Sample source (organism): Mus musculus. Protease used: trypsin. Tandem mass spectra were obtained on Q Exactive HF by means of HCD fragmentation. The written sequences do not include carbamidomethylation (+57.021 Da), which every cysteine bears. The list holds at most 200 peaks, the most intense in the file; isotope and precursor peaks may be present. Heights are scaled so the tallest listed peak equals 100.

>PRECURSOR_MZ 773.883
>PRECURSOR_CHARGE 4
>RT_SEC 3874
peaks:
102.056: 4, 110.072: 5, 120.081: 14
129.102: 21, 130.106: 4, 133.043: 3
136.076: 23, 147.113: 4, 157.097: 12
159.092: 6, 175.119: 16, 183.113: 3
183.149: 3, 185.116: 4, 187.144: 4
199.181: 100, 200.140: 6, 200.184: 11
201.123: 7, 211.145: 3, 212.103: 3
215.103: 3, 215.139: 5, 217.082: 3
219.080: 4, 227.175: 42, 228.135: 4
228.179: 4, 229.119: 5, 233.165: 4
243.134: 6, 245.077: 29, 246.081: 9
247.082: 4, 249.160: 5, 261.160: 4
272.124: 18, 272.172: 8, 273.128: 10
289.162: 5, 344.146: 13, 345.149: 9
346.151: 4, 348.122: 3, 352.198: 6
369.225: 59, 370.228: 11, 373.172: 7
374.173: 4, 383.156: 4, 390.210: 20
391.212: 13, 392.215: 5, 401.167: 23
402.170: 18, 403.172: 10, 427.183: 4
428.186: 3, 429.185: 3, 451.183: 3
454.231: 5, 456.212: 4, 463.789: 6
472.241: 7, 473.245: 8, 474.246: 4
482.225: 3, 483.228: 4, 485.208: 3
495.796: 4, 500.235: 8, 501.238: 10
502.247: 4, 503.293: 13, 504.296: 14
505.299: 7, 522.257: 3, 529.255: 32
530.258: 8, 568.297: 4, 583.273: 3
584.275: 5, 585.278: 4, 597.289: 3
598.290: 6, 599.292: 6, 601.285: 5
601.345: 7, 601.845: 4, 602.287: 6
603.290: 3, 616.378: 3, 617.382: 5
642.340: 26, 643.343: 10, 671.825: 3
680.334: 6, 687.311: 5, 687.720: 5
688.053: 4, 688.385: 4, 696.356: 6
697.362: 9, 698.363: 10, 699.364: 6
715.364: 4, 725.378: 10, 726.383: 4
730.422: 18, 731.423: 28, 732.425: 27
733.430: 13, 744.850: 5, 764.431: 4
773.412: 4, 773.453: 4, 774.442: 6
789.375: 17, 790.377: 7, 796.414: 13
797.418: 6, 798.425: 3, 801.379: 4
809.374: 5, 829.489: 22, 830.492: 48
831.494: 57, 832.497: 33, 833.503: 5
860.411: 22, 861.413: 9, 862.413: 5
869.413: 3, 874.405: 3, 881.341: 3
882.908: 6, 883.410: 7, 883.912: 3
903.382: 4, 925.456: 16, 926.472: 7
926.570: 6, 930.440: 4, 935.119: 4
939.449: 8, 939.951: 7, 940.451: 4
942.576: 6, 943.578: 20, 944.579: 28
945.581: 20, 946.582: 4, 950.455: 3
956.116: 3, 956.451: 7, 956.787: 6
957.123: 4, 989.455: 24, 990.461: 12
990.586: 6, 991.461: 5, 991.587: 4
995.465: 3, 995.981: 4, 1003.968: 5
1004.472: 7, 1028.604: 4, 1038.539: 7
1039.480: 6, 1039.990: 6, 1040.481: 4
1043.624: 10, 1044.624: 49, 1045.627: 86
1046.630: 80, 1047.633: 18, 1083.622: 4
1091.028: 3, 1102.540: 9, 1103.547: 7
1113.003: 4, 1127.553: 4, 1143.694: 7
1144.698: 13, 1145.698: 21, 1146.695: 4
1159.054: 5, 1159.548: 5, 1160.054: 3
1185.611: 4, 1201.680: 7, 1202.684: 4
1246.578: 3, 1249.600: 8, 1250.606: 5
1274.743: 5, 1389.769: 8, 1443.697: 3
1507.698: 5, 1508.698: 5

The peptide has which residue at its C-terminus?
Arginine, R.

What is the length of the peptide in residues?
The peptide has 26 residues.

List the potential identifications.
{"LLYGTEVHTDTNKIEEFLEAM[Oxidation]LCPPR": 0.99}

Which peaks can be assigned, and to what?
102.056: imm(E)
110.072: imm(H)
120.081: imm(F)
133.043: imm(C(cam))
136.076: imm(Y)
175.119: y1
185.116: y3^2
199.181: a2
200.184: a2 13C
227.175: b2
228.179: b2 13C
272.172: y2
348.122: internal-EAM[Oxidation]
352.198: y3-NH3
369.225: y3
370.228: y3 13C
451.183: internal-YGTE
529.255: y4
530.258: y4 13C
642.340: y5
643.343: y5 13C
725.378: y6-CH4SO
726.383: y6-CH4SO 13C
789.375: y6
790.377: y6 13C
796.414: y7-CH4SO
797.418: y7-CH4SO 13C
798.425: y7-CH4SO 13C2
860.411: y7
861.413: y7 13C
862.413: y7 13C2
925.456: y8-CH4SO
956.116: y24^3
956.451: y24^3 13C
956.787: y24^3 13C2
957.123: y24^3 13C3
989.455: y8
990.461: y8 13C
991.461: y8 13C2
1038.539: y9-CH4SO
1102.540: y9
1103.547: y9 13C
1159.054: y19^2
1159.548: y19^2 13C
1160.054: y19^2 13C2
1185.611: y10-CH4SO
1249.600: y10
1250.606: y10 13C
1443.697: y12-CH4SO
1507.698: y12
1508.698: y12 13C

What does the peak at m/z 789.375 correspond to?
The peak at m/z 789.375 is y6: the last 6 residues (MLCPPR), charge 1+.